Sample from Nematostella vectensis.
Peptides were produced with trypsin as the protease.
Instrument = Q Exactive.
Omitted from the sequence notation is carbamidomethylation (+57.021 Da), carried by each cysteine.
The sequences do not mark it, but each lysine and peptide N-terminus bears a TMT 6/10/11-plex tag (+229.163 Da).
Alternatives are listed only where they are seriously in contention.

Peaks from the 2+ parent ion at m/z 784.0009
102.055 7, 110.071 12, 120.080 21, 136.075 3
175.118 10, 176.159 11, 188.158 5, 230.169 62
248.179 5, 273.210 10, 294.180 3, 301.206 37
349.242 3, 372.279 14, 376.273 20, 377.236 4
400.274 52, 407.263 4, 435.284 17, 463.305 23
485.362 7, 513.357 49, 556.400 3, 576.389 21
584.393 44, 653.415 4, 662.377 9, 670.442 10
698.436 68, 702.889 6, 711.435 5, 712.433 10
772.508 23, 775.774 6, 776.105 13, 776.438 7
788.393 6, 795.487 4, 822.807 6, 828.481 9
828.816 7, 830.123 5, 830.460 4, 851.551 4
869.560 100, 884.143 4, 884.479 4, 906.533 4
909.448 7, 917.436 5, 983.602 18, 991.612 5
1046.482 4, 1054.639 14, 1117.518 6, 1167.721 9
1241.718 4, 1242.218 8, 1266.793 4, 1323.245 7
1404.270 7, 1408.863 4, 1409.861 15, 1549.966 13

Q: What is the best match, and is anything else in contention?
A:
1. AVLANPPVLSK 99%

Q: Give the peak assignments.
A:
y1	376.273
y2	463.305
y3	576.389
y5	772.508
y6	869.560
y6^2	435.284
y7	983.602
y8	1054.639
y9	1167.721
y10	1266.793
b1	301.206
b2	400.274
b3	513.357
b4	584.393
b5	698.436
b6	795.487
b8	991.612
y6-18	851.551
a1	273.210
a2	372.279
a3	485.362
a4	556.400
a5	670.442
internal PPV	294.180
internal PPVL	407.263
cleaved tag	230.169

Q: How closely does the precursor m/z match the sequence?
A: From the calculated m/z, 784.0028, an error of -2.4 ppm follows.